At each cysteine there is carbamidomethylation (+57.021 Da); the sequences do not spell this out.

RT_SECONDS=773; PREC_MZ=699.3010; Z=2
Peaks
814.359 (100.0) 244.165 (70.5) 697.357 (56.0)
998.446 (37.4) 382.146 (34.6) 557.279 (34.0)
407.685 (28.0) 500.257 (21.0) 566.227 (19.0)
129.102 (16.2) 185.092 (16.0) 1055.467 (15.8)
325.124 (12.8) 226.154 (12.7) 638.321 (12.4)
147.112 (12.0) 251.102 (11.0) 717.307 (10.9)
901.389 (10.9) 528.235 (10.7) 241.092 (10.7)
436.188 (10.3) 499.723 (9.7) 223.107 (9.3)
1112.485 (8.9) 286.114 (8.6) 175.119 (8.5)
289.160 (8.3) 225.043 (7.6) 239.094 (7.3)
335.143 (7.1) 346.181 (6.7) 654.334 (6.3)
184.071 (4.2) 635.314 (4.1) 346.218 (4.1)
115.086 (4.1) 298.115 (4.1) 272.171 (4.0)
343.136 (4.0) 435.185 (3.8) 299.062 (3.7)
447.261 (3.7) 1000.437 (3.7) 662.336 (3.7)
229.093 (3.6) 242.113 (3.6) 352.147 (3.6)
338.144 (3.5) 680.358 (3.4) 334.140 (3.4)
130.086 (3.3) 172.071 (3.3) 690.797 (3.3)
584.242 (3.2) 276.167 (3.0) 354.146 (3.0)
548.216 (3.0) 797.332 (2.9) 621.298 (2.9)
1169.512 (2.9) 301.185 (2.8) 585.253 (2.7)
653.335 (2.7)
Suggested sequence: GGGGGGGPSPCGPGGGGR (0.99)
Chemical formula: C53H84N22O21S | Calculated monoisotopic mass: 1396.5902 Da | Intensity explained: 57% | Protein match: 3'-5' RNA helicase YTHDC2 (YTHDC2, Q9H6S0) | Species: Homo sapiens
Peak annotations:
* 175.119 = y1
* 289.160 = y3
* 346.181 = y4
* 500.257 = y6
* 557.279 = y7
* 717.307 = y8
* 814.359 = y9
* 407.685 = y9++
* 901.389 = y10
* 998.446 = y11
* 499.723 = y11++
* 1055.467 = y12
* 528.235 = y12++
* 1112.485 = y13
* 1169.512 = y14
* 585.253 = y14++
* 172.071 = b3
* 229.093 = b4
* 286.114 = b5
* 343.136 = b6
* 584.242 = b9
* 797.332 = y9-NH3
* 325.124 = b6-H2O
* 382.146 = b7-H2O
* 566.227 = b9-H2O
* 690.797 = precursor-NH3++
* 185.092 = internal-PS
* 242.113 = internal-GPS

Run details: Taxonomy: Homo sapiens. The sample: run type: fraction series; strain: MHCC97H; material: cells; health: hepatocellular carcinoma; method: Q Exactive, data-dependent LC-MS/MS. How were the ions fragmented? By HCD.